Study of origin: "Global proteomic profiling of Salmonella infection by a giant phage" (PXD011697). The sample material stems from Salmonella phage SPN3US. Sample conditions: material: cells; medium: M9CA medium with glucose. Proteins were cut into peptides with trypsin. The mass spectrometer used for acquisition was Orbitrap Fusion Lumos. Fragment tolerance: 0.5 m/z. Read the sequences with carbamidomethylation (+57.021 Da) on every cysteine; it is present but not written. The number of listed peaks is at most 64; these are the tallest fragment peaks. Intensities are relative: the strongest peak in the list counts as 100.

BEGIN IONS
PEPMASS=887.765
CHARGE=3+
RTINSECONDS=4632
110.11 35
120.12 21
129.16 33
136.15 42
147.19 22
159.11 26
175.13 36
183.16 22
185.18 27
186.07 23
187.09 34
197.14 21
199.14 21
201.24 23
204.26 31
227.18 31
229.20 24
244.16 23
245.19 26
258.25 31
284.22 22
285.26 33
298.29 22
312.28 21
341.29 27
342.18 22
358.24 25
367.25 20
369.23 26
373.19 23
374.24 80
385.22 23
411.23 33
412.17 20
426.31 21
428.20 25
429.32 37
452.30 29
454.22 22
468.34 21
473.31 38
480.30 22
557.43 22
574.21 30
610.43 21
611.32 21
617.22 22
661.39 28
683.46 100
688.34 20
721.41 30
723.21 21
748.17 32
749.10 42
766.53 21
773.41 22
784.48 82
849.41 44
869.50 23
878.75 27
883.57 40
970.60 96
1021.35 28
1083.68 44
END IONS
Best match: DASYHFQGDANDEQLSVTPLVGLGK
How sure: 55%
Alternatives: DASYHFQGDADNEQLSVTPLVGLGK [45%]
Peak identities, assuming the first: 110.11 (imm. H), 120.12 (imm. F), 129.16 (y1-H2O), 136.15 (imm. Y), 147.19 (y1), 159.11 (a2 or y3^2), 187.09 (b2), 204.26 (y2), 374.24 (y4), 473.31 (y5), 574.21 (b5), 661.39 (b12^2), 683.46 (y7), 721.41 (b6), 766.53 (y8-H2O), 784.48 (y8), 849.41 (b7), 869.50 (y17-H2O^2), 878.75 (y17^2), 883.57 (y9), 970.60 (y10), 1021.35 (b9), 1083.68 (y11)